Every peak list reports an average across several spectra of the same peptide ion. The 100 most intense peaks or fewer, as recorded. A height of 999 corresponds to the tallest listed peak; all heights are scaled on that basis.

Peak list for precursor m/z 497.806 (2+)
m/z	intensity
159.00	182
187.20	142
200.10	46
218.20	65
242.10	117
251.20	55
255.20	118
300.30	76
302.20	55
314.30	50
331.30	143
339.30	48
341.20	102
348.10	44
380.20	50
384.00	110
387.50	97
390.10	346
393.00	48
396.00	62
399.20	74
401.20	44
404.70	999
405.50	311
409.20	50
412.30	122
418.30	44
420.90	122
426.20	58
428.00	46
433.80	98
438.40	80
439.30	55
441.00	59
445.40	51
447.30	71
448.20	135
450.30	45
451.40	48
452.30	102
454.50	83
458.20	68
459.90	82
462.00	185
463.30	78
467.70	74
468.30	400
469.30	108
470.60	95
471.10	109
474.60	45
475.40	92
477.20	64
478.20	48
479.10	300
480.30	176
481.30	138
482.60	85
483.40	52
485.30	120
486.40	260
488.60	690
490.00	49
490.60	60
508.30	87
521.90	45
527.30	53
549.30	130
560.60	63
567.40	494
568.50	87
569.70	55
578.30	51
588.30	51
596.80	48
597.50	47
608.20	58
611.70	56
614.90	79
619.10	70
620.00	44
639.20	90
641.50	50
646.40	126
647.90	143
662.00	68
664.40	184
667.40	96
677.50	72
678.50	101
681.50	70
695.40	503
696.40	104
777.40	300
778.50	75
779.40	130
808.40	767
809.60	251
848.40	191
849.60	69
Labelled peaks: y2 +AK = 218.20; y3 +L = 331.30; y4 +H = 468.30; y5 +V = 567.40; y6 +Q = 695.40; y7 +L = 808.40; y7^2 = 404.70; y8^2 +V = 454.50; b2 +SV = 187.20; b3 +L = 300.30; b5 +QV = 527.30; b6 +H = 664.40; b7 +L = 777.40; b8 +A = 848.40; y2-H2O = 200.10; b6-H2O = 646.40; a2 = 159.00; parent-H2O^2 = 488.60; y4+i = 469.30; y5+i = 568.50; y6+i = 696.40; b7+i = 778.50; y7+i = 809.60; b8+i = 849.60
Best match: SVLQVHLAK (99%)
Modified residues: none
Calculated mass: 993.5971 Da
Explained intensity: 47%
Bond coverage: 8 of 8
Source protein: Cystathionine beta-lyase (str3, O94350)
Position in protein: 58-66

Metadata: Sample from Schizosaccharomyces pombe. Ions fragmented via CID. MS2 resolution: low (0.5 m/z tolerance).